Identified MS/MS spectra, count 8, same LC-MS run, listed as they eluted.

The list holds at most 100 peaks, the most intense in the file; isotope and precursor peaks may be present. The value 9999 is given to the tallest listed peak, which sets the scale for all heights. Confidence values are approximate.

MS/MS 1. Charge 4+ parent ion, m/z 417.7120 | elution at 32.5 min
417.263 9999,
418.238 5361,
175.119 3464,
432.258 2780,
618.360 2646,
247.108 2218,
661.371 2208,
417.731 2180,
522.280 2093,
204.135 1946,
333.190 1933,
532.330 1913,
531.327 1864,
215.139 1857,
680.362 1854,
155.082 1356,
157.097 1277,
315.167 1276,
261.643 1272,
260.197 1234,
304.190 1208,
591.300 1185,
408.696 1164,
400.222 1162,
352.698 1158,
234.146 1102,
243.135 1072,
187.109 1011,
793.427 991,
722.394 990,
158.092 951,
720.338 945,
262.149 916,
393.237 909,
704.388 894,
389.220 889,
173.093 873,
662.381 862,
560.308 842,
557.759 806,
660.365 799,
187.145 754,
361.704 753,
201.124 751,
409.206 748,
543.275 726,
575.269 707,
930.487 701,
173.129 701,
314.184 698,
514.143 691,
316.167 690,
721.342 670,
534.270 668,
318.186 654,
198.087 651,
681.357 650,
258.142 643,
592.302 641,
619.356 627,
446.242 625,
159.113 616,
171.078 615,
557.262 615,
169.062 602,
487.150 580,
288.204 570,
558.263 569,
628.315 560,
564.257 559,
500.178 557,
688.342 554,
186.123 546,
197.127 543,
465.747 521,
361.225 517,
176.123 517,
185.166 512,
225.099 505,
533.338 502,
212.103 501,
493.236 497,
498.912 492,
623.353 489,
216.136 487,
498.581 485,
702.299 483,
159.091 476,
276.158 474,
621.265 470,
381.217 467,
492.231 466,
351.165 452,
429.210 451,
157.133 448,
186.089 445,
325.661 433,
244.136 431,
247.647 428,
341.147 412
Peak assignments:
- 234.15: y2
- 381.22: y3
- 793.43: y7
- 930.49: y8
- 465.75: y8^2
- 534.27: y9^2
- 628.32: y11^2
- 157.10: b2
- 216.14: y2-H2O
- 720.34: b8-H2O
- 429.21: b9-H2O^2
- 721.34: b8-H2O 13C
Candidate: GVQGATSHHLGQNFSK
Estimated confidence: 90%
Observed mass: 1666.819 Da

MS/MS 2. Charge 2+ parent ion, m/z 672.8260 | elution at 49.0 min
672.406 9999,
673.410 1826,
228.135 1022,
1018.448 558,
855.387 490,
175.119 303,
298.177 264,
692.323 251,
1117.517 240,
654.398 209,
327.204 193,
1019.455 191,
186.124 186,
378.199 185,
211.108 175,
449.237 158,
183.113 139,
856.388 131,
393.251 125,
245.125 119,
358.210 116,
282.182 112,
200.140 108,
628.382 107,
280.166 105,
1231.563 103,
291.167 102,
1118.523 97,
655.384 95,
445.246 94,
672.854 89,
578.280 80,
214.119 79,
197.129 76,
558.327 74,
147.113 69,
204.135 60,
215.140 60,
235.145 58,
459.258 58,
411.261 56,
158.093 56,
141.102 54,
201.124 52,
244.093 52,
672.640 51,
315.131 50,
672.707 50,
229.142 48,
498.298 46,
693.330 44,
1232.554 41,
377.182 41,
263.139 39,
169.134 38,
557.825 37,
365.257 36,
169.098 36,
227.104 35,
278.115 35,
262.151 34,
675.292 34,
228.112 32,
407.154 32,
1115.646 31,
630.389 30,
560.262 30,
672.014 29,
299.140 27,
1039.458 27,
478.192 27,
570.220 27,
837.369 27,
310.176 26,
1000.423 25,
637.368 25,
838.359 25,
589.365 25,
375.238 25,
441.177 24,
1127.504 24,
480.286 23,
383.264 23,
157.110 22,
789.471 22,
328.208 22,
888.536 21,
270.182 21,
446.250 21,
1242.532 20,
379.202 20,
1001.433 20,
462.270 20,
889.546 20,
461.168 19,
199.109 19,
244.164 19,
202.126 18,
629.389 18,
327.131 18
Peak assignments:
- 147.11: y1
- 204.14: y2
- 291.17: y3
- 378.20: y4
- 449.24: y5
- 578.28: y6
- 692.32: y7
- 855.39: y8
- 1018.45: y9
- 1117.52: y10
- 1231.56: y11
- 228.14: b2
- 327.20: b3
- 186.12: y2-H2O
- 675.29: y7-NH3
- 837.37: y8-H2O
- 838.36: y8-NH3
- 211.11: b2-NH3
- 310.18: b3-NH3
- 200.14: a2
- 214.12: int NV
- 235.15: int VY-CO
- 244.09: int NE
- 263.14: int VY
- 278.12: int YN
- 315.13: int NEA
- 377.18: int NVY
- 407.15: int YNE
- 441.18: int YYN
- 478.19: int YNEA
- 570.22: int YYNE
- 328.21: b3 13C
- 379.20: y4 13C
- 693.33: y7 13C
- 856.39: y8 13C
- 1019.46: y9 13C
- 1118.52: y10 13C
Candidate: INVYYNEASSGK
Estimated confidence: 99%
Observed mass: 1343.637 Da

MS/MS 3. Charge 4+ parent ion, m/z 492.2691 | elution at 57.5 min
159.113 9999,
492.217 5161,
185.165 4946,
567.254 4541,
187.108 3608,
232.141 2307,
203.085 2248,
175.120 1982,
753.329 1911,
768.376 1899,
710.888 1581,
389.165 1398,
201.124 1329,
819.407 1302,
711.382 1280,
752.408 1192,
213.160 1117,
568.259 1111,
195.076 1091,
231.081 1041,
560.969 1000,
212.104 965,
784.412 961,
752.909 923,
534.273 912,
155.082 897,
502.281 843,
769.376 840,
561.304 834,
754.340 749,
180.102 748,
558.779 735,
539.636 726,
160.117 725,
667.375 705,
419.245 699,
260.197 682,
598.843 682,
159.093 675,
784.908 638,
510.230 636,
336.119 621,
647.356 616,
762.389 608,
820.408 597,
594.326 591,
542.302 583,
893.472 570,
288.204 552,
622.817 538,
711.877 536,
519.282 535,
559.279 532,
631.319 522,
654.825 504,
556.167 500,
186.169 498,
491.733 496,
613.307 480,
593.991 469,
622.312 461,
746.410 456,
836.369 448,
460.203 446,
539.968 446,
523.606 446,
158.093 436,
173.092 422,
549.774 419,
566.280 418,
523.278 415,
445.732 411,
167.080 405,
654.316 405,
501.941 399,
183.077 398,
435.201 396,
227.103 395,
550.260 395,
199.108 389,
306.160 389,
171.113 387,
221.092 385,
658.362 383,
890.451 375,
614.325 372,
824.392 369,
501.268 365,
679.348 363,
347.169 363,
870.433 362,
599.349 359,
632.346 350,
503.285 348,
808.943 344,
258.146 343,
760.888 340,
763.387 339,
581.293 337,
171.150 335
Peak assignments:
- 260.20: y2
- 542.30: y10^2
- 598.84: y11^2
- 667.38: y12^2
- 710.89: y13^2
- 784.41: y14^2
- 523.28: y14^3
- 560.97: y15^3
- 593.99: y16^3
- 187.11: b2
- 658.36: y12-H2O^2
- 752.41: y14-CH4SO^2
- 159.11: a2
- 160.12: a2 13C
- 561.30: y15^3 13C
- 594.33: y16^3 13C
- 599.35: y11^2 13C
- 752.91: y14-CH4SO^2 13C
- 784.91: y14^2 13C
Candidate: SVVLM(+15.99)SHLGRPDGQVNLK
Estimated confidence: 99%
Observed mass: 1965.047 Da
Another precursor seems to contribute: YGDIVEMR [z=2] - y1 175.12, b2 221.09, y2 306.16, b3 336.12, y3 435.20, y4 534.27, y5 647.36, y6 762.39, y7 819.41

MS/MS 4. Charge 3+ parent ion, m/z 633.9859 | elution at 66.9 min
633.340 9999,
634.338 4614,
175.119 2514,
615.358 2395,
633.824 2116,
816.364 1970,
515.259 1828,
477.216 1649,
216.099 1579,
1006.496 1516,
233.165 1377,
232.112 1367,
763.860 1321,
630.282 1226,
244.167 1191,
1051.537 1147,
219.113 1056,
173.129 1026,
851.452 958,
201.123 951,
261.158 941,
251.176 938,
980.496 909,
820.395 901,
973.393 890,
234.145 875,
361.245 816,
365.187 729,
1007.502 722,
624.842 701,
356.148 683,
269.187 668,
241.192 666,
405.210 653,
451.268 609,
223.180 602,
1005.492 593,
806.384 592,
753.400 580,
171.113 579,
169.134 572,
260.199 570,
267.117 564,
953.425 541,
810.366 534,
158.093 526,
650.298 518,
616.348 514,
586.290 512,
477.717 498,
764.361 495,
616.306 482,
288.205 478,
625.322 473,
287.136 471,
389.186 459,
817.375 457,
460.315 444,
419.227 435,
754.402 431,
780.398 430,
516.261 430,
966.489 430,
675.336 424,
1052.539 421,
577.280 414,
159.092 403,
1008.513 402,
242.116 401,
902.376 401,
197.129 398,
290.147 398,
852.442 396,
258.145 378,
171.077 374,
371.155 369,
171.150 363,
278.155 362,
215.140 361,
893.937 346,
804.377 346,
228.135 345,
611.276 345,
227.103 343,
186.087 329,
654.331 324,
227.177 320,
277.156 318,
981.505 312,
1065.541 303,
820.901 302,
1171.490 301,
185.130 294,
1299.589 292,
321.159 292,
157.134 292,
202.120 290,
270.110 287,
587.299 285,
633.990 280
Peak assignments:
- 175.12: y1
- 288.21: y2
- 675.34: y5
- 804.38: y6
- 1171.49: y9
- 1299.59: y10
- 650.30: y10^2
- 763.86: y13^2
- 820.40: y14^2
- 893.94: y15^2
- 261.16: b2
- 158.09: y1-NH3
- 233.17: a2
- 633.99: precursor^3
- 764.36: y13^2 13C
- 820.90: y14^2 13C
Candidate: LFIGGIKDDHEEEELR
Estimated confidence: 99%
Observed mass: 1898.936 Da

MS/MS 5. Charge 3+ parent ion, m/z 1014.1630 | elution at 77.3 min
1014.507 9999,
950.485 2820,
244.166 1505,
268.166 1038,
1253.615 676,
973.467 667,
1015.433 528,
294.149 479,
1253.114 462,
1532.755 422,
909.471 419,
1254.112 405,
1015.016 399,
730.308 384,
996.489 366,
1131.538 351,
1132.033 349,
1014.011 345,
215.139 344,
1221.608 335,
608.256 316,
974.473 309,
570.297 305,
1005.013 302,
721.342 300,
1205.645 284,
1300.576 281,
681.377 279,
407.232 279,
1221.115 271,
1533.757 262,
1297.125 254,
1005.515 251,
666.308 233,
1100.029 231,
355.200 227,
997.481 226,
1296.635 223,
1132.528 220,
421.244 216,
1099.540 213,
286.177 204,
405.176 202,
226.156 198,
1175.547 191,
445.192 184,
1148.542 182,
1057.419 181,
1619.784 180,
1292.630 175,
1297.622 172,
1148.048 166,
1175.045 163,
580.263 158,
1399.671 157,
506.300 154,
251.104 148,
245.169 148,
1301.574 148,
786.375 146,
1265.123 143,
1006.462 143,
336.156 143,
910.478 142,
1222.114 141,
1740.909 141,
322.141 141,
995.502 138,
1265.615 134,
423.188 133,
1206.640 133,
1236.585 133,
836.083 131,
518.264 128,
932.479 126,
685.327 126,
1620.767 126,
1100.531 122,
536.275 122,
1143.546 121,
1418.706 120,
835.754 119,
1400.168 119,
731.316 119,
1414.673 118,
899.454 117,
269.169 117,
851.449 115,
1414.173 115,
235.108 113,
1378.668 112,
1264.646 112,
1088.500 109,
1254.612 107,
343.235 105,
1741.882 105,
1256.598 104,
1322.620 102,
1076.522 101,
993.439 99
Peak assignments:
- 244.17: y2
- 973.47: y8
- 1088.50: y9
- 1300.58: y11
- 1148.05: y20^2
- 1253.11: y22^2
- 1296.64: y23^2
- 215.14: b2
- 286.18: b3
- 536.28: b5
- 1740.91: b16
- 226.16: y2-H2O
- 909.47: y8-CH4SO
- 1236.59: y11-CH4SO
- 1221.12: y22-CH4SO^2
- 268.17: b3-H2O
- 518.26: b5-H2O
- 322.14: int AYS
- 336.16: int TAY
- 355.20: int SPLG
- 423.19: int TAYS
- 666.31: int PDDPQL
- 730.31: int PQLM(+15.99)ED
- 245.17: y2 13C
- 269.17: b3-H2O 13C
- 731.32: int PQLM(+15.99)ED 13C
- 910.48: y8-CH4SO 13C
- 974.47: y8 13C
- 1148.54: y20^2 13C
- 1221.61: y22-CH4SO^2 13C
- 1222.11: y22-CH4SO^2 13C2
- 1253.62: y22^2 13C
- 1254.11: y22^2 13C2
- 1254.61: y22^2 13C3
- 1301.57: y11 13C
Candidate: ITAYSPLGSPDRPWAKPDDPQLM(+15.99)EDPK
Estimated confidence: 90%
Observed mass: 3039.467 Da

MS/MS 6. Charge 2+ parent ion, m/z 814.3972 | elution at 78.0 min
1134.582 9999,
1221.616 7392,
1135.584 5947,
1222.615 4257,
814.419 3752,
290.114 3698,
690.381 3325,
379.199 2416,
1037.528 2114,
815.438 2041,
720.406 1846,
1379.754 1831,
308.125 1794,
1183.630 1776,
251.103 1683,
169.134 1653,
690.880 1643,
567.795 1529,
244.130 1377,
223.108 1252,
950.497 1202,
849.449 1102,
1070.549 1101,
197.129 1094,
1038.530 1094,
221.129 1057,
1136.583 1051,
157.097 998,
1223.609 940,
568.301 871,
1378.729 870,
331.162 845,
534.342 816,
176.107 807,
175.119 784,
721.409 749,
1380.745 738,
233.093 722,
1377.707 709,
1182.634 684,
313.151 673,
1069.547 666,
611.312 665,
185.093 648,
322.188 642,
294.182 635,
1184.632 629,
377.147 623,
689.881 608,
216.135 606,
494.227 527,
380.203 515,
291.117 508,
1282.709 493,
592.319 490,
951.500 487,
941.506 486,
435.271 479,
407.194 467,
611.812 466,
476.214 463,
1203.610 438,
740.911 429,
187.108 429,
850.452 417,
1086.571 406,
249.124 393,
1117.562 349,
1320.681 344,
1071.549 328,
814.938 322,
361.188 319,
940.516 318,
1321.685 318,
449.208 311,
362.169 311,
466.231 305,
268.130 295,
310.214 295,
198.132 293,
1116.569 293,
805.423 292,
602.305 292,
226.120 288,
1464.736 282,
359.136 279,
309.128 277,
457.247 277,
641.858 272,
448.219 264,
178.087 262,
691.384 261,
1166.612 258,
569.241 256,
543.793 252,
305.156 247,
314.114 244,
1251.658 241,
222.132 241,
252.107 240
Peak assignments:
- 175.12: y1
- 322.19: y2
- 435.27: y3
- 534.34: y4
- 720.41: y6
- 849.45: y7
- 950.50: y8
- 1037.53: y9
- 1134.58: y10
- 567.80: y10^2
- 1221.62: y11
- 611.31: y11^2
- 1320.68: y12
- 1377.71: y13
- 1464.74: y14
- 251.10: b2
- 308.13: b3
- 407.19: b4
- 494.23: b5
- 1116.57: y10-H2O
- 1117.56: y10-NH3
- 1203.61: y11-H2O
- 602.31: y11-H2O^2
- 233.09: b2-H2O
- 290.11: b3-H2O
- 476.21: b5-H2O
- 223.11: a2
- 379.20: a4
- 466.23: a5
- 157.10: int GV
- 185.09: int SP
- 187.11: int VS
- 226.12: int SGV-H2O
- 244.13: int SGV
- 331.16: int SGVS
- 252.11: b2 13C
- 291.12: b3-H2O 13C
- 309.13: b3 13C
- 380.20: a4 13C
- 568.30: y10^2 13C
- 611.81: y11^2 13C
- 721.41: y6 13C
- 850.45: y7 13C
- 951.50: y8 13C
- 1038.53: y9 13C
- 1135.58: y10 13C
- 1136.58: y10 13C2
- 1222.62: y11 13C
- 1223.61: y11 13C2
- 1321.69: y12 13C
Candidate: YSGVSPSTEGEVIFR
Estimated confidence: 90%
Observed mass: 1626.780 Da

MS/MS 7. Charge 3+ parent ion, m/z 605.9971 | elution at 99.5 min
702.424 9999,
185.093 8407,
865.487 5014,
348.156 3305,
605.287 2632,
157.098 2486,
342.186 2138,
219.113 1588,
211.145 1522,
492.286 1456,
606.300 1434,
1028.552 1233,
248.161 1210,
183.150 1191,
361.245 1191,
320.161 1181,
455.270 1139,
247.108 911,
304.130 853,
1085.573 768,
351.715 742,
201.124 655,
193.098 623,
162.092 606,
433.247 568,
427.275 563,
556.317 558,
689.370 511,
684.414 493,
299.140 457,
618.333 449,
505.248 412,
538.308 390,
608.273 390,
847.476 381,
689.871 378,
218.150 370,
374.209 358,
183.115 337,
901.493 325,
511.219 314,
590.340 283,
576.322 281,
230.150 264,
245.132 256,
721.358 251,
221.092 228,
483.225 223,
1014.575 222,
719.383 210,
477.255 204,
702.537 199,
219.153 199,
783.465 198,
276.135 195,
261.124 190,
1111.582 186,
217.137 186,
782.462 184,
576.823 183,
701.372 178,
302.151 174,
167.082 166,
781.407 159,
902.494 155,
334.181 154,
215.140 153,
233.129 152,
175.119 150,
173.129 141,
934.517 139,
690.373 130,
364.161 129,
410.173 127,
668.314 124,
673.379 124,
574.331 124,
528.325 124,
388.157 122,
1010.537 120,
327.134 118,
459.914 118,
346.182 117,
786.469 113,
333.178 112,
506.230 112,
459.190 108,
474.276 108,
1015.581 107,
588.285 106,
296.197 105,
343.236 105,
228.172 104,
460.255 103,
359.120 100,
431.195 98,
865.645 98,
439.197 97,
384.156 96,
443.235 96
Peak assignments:
- 175.12: y1
- 673.38: y5
- 786.47: y6
- 901.49: y7
- 1014.58: y8
- 576.32: y9^2
- 689.37: y11^2
- 201.12: a2
- 576.82: y9^2 13C
- 689.87: y11^2 13C
- 690.37: y11^2 13C2
- 902.49: y7 13C
- 1015.58: y8 13C
Candidate: EVPIPEHIDIFHLTR
Estimated confidence: 90%
Observed mass: 1814.969 Da

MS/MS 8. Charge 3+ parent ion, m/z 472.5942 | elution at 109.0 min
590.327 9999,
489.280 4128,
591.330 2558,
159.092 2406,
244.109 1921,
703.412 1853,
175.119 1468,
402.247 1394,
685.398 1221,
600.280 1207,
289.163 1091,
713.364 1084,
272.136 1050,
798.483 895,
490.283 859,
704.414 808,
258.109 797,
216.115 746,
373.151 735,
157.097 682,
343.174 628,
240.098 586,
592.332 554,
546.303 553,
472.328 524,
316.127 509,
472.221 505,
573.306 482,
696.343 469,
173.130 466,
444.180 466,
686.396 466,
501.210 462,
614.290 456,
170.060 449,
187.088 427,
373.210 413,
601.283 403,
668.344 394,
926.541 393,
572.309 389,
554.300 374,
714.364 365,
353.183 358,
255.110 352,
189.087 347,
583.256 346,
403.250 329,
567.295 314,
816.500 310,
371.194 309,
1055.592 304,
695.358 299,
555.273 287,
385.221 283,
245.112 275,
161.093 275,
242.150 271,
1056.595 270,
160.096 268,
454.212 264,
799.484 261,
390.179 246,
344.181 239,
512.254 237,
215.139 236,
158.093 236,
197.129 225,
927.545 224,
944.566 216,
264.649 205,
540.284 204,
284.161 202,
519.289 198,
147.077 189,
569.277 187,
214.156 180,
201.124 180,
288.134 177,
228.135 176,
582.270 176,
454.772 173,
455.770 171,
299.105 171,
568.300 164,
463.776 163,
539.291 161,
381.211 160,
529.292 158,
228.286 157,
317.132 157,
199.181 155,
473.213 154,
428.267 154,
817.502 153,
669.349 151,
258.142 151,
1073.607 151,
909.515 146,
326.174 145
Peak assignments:
- 175.12: y1
- 289.16: y2
- 402.25: y3
- 489.28: y4
- 590.33: y5
- 703.41: y6
- 816.50: y7
- 1073.61: y9
- 157.10: b2
- 343.17: b3
- 600.28: b5
- 713.36: b6
- 158.09: y1-NH3
- 272.14: y2-NH3
- 385.22: y3-NH3
- 573.31: y5-NH3
- 685.40: y6-H2O
- 798.48: y7-H2O
- 926.54: y8-H2O
- 463.78: y8-H2O^2
- 1055.59: y9-H2O
- 454.21: b4-H2O
- 582.27: b5-H2O
- 583.26: b5-NH3
- 695.36: b6-H2O
- 696.34: b6-NH3
- 161.09: int TS-CO
- 173.13: int SI-CO
- 189.09: int TS
- 197.13: int LT-H2O
- 201.12: int SI
- 214.16: int QL-CO
- 215.14: int LT
- 216.12: int GW-CO
- 228.14: int IN
- 240.10: int EQ-H2O
- 242.15: int QL
- 244.11: int GW
- 258.11: int EQ
- 353.18: int EQL-H2O
- 371.19: int EQL
- 373.15: int GWE
- 501.21: int GWEQ
- 159.09: immonium W
- 160.10: immonium W 13C
- 245.11: int GW 13C
- 403.25: y3 13C
- 490.28: y4 13C
- 591.33: y5 13C
- 592.33: y5 13C2
- 601.28: b5 13C
- 686.40: y6-H2O 13C
- 704.41: y6 13C
- 714.36: b6 13C
- 799.48: y7-H2O 13C
- 817.50: y7 13C
- 927.55: y8-H2O 13C
- 1056.60: y9-H2O 13C
Candidate: VGWEQLLTSINR
Estimated confidence: 99%
Observed mass: 1414.761 Da

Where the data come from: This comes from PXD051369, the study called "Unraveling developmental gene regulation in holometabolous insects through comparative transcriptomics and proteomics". The sample comes from Bombyx mori. Recorded for this sample: material: whole animal; time: pupa, day 3 post-pupation; stage: pupa. The proteins underwent trypsin digestion. MS2 spectra: HCD, acquired on Orbitrap Exploris 480.